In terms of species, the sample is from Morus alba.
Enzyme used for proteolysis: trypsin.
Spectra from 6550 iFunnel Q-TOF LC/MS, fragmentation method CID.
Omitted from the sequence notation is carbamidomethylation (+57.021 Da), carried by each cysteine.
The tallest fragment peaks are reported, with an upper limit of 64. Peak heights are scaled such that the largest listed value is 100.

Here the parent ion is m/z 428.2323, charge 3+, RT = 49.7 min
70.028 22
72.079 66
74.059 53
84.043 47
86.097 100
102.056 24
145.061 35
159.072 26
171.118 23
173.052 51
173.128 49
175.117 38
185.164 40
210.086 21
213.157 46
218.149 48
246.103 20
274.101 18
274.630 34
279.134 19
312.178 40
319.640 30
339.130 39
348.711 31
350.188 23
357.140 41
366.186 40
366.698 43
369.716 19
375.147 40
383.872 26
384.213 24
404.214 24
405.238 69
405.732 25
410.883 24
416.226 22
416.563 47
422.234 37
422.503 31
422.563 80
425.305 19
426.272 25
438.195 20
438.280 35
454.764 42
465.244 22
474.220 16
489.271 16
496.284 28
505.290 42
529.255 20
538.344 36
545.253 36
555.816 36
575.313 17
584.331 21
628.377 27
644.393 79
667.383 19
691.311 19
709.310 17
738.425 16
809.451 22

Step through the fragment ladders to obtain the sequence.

Neutral mass 1281.675 Da (precursor m/z 428.2323, 3+).

The y ions, taken from the C-terminus, build up from water plus a proton (19.018):
y1 175.117: +156.099 = R
y2 312.178: +137.061 = H
y4 538.344: +226.166 = a gap consistent with L/I + L/I
y5 667.383: +129.039 = E
y6 738.425: +71.042 = A
y7 809.451: +71.026 = A
From: last y ion; to: whole peptide (MH+); difference: 473.23 = an unresolved gap

b ions: N-terminus first, starting mass one proton (1.007):
b2 173.052: +172.045 = possibly D + G
b3 274.101: +101.049 = T
b4 375.147: +101.046 = T
b5 474.220: +99.073 = V
b6 545.253: +71.033 = A

Reading, N- to C-terminus: [172.045]TTVAAE[226.166]HR (unresolved stretches are given as masses).

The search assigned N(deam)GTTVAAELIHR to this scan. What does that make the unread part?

172.045 = N(deam)G (calculated 172.048)
226.166 = LI (calculated 226.168)
The whole peptide comes to 1281.668 Da, against 1281.675 measured.

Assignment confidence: 0.99
Assignments: 175.117 is y1, 312.178 is y2, 538.344 is y4, 667.383 is y5, 738.425 is y6, 369.716 is y6^2, 809.451 is y7, 405.238 is y7^2, 454.764 is y8^2, 505.290 is y9^2, 555.816 is y10^2, 584.331 is y11^2, 173.052 is b2, 274.101 is b3, 375.147 is b4, 474.220 is b5, 545.253 is b6, 496.284 is y9-18^2, 575.313 is y11-18^2, 357.140 is b4-18, 145.061 is a2, 246.103 is a3, 422.234 is prec-18^3, 72.079 is immonium V, 74.059 is immonium T, 84.043 is immonium E-18, 86.097 is immonium L/I